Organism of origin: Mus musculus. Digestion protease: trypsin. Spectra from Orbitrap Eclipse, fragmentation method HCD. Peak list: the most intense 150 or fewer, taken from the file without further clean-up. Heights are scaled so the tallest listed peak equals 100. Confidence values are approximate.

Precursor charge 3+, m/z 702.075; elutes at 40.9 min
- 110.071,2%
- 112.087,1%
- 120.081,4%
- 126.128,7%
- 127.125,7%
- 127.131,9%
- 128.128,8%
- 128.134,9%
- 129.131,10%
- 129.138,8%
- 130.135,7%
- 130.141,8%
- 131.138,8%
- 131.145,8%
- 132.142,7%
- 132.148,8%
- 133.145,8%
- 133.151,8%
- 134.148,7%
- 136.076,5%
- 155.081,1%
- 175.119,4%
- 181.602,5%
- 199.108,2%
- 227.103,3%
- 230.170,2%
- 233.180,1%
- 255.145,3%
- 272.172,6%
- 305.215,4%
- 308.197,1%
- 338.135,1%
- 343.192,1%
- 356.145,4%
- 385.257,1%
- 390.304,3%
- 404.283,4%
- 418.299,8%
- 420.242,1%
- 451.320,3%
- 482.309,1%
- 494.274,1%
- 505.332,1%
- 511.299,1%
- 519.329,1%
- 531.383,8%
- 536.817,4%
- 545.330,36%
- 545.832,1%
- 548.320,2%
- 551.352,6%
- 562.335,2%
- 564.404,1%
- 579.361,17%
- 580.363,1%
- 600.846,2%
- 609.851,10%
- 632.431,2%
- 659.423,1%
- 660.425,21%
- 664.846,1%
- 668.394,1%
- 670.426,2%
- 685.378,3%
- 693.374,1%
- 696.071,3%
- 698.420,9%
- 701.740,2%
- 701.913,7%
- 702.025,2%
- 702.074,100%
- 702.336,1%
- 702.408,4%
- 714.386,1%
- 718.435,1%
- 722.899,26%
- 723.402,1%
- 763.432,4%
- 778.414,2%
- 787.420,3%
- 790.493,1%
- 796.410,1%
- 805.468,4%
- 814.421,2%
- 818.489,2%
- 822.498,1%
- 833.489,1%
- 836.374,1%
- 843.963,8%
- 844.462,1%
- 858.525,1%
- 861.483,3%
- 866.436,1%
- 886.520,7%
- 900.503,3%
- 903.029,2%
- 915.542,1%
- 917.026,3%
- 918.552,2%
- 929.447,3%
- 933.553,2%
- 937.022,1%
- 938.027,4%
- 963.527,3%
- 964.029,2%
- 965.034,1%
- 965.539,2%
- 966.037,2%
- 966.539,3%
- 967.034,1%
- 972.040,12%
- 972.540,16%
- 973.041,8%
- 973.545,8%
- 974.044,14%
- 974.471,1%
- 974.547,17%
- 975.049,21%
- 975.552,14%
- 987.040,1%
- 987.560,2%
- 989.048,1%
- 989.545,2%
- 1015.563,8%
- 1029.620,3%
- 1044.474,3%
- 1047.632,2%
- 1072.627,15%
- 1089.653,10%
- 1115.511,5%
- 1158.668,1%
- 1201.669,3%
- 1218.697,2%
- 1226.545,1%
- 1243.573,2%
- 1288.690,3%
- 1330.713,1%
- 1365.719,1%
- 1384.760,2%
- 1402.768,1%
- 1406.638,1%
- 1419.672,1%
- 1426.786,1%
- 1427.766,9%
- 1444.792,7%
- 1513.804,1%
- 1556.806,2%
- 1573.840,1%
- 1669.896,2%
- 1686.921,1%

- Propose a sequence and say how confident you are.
  (+304.21)-LLEPEEPGLSRPPLPR (confidence 99%)

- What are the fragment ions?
  Imm-R-NH3 112.087; reporter ion 126.128; reporter ion 127.125; reporter ion 127.131; reporter ion 128.128; reporter ion 128.134; reporter ion 129.131; reporter ion 129.138; reporter ion 130.135; reporter ion 130.141; reporter ion 131.138; reporter ion 131.145; reporter ion 132.142; reporter ion 132.148; reporter ion 133.145; reporter ion 133.151; reporter ion 134.148; PG internal 155.081; y1 175.119; EP-CO internal 199.108; EP internal 227.103; y2-NH3 255.145; y2 272.172; cleaved tag 305.215; PPL internal 308.197; EPE-H2O internal 338.135; EPE internal 356.145; y3 385.257; a1 390.304; b1 418.299; y4 482.309; PGLSR internal 511.299; b2 531.383; y10-NH3++ 536.817; y10++ 545.330; y10++ 13C 545.832; y5-NH3 562.335; y5 579.361; y5 13C 580.363; y11-H2O++ 600.846; y11++ 609.851; a3 632.431; b3 660.425; parent-H2O+++ 696.071; parent+++ 702.074; parent+++ 13C 702.408; y13-NH3++ 714.386; y6-NH3 718.435; y13++ 722.899; y13++ 13C 723.402; b11++ 763.432; y14-H2O++ 778.414; y14++ 787.420; y7-NH3 805.468; y7 822.498; y15++ 843.963; y15++ 13C 844.462; a5 858.525; b5 886.520; b14++ 917.026; y8-NH3 918.552; b6 1015.563; y10-NH3 1072.627; y10 1089.653; y11-NH3 1201.669; y11 1218.697; y12-NH3 1330.713; y13-H2O 1426.786; y13-NH3 1427.766; y13 1444.792; y14-NH3 1556.806; y14 1573.840; y15-NH3 1669.896; y15 1686.921

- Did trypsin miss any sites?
  Count: 0.